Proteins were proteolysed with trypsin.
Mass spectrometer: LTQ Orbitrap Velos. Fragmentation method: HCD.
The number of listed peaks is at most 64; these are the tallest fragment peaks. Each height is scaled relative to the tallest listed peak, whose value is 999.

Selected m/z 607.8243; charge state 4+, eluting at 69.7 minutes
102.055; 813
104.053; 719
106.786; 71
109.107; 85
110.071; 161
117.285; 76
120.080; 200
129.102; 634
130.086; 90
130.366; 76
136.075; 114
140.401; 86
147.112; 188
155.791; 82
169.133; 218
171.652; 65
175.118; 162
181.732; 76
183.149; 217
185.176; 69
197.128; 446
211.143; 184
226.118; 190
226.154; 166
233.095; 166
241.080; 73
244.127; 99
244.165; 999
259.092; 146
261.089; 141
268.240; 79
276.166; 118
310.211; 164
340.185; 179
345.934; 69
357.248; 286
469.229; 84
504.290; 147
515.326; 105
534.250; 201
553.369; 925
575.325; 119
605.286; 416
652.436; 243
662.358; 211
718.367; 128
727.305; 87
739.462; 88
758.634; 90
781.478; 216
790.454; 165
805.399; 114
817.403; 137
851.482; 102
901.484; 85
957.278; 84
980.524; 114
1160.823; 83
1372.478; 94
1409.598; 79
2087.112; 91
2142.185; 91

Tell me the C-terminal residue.
Lysine (K)

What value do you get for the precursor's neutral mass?
The neutral mass is 2427.268 Da, from (m/z − 1.00728) × 4.

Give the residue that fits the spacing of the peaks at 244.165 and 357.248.
Observed difference: 113.083. Matching residue: leucine or isoleucine (L/I). Residue mass: 113.084.

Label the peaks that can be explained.
102.055 (E immonium); 104.053 (M immonium); 120.080 (F immonium); 129.102 (y1-H2O); 130.086 (y1-NH3); 147.112 (y1); 226.154 (y2-H2O); 244.165 (y2); 310.211 (int PVL); 340.185 (int PLE); 357.248 (y3); 469.229 (int PLEE); 504.290 (b4); 553.369 (y5); 575.325 (b5); 652.436 (y6); 662.358 (b6); 781.478 (y7); 790.454 (b7)

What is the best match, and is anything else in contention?
#1 TRFVASKPLEEEEMEVPVLPK (99%)

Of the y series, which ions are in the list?
y1, y2, y3, y5, y6 and y7.

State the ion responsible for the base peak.
The peak at m/z 244.165 is y2: the last 2 residues (PK), charge 1+.